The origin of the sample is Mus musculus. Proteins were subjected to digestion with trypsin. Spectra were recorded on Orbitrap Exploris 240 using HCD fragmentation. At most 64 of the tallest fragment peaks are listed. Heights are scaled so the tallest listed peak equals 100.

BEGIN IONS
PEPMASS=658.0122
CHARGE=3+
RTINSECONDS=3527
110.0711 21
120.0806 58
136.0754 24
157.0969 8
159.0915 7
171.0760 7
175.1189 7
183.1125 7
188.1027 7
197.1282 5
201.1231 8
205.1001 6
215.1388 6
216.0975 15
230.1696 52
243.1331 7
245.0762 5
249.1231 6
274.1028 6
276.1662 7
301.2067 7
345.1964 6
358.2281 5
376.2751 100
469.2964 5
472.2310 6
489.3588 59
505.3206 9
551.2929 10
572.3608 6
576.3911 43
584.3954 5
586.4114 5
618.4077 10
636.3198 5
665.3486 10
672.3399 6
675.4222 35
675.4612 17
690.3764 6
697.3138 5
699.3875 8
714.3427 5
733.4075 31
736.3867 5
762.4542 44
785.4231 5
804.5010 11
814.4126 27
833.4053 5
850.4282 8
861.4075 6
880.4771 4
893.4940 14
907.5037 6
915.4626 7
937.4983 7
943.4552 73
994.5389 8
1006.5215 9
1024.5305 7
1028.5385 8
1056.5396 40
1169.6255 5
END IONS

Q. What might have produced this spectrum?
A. NTNSTLTFVTMSGELK[TMT6plex] - confident

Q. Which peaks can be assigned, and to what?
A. imm(F) = 120.0806 | a2 = 188.1027 | b2 = 216.0975 | tag ion = 230.1696 | internal SGE = 274.1028 | y1 = 376.2751 | y2 = 489.3588 | y4 = 675.4222 | b7-H2O = 714.3427 | y5 = 762.4542 | b8-H2O = 861.4075 | y6 = 893.4940 | y7 = 994.5389

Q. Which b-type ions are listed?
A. b2.

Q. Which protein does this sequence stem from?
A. Phenazine biosynthesis-like domain-containing protein 2 (Pbld2, Q9CXN7), residues 96 to 111.